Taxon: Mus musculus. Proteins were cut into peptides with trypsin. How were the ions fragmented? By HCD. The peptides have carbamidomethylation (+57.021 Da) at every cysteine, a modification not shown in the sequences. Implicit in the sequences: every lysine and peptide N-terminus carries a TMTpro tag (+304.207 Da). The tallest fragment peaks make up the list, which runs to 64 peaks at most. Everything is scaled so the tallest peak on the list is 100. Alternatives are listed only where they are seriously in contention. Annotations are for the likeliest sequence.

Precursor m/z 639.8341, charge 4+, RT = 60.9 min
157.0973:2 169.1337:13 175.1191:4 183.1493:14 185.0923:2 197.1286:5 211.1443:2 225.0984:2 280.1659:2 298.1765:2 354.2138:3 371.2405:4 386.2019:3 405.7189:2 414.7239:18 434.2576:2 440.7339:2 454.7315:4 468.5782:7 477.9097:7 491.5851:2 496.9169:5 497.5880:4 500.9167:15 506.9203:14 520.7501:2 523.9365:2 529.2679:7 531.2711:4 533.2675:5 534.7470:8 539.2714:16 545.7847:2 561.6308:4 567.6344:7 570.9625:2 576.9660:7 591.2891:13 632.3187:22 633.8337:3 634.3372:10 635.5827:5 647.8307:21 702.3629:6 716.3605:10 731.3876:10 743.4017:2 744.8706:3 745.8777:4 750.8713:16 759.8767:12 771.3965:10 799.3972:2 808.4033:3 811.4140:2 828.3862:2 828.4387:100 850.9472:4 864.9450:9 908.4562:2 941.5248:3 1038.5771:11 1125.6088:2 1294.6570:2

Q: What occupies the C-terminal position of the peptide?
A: R, that is, arginine.

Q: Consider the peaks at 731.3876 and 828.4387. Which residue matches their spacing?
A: Gap: 97.0511 | Match: proline (P) | Residue mass: 97.0528

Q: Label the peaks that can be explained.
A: y1 = 175.1191, y3 = 371.2405, y4 = 531.2711, y5 = 632.3187, y6 = 731.3876, y7 = 828.4387, y7²⁺ = 414.7239, y8 = 941.5248, y9 = 1038.5771, y10 = 1125.6088, b1 = 434.2576, b3 = 634.3372, b4 = 771.3965, b4²⁺ = 386.2019, b5 = 908.4562, b5²⁺ = 454.7315, b6²⁺ = 534.7470, b7²⁺ = 591.2891, b8 = 1294.6570, b8²⁺ = 647.8307, b9²⁺ = 716.3605, b9³⁺ = 477.9097, b10²⁺ = 759.8767, b10³⁺ = 506.9203, b11²⁺ = 808.4033, b11³⁺ = 539.2714, b12²⁺ = 864.9450, b12³⁺ = 576.9660, y3-NH3 = 354.2138, y7-NH3 = 811.4140, y7-H2O²⁺ = 405.7189, b10-H2O²⁺ = 750.8713, b11-H2O²⁺ = 799.3972, a4 = 743.4017, precursor-NH3⁴⁺ = 635.5827, internal SP-CO = 157.0973, internal PV-CO = 169.1337, internal PI-CO = 183.1493, internal SP = 185.0923, internal PV = 197.1286, internal PI = 211.1443, internal HS = 225.0984, internal SPI-H2O = 280.1659, internal SPI = 298.1765

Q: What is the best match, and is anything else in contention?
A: EAEHHCLLHSPIPVTCPVR, 99%

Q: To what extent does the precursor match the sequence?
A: m/z (calc) = 639.8338; error = +0.4 ppm.

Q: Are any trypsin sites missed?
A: No missed cleavages.

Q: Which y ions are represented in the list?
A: y1, y3, y4, y5, y6, y7, y8, y9 and y10.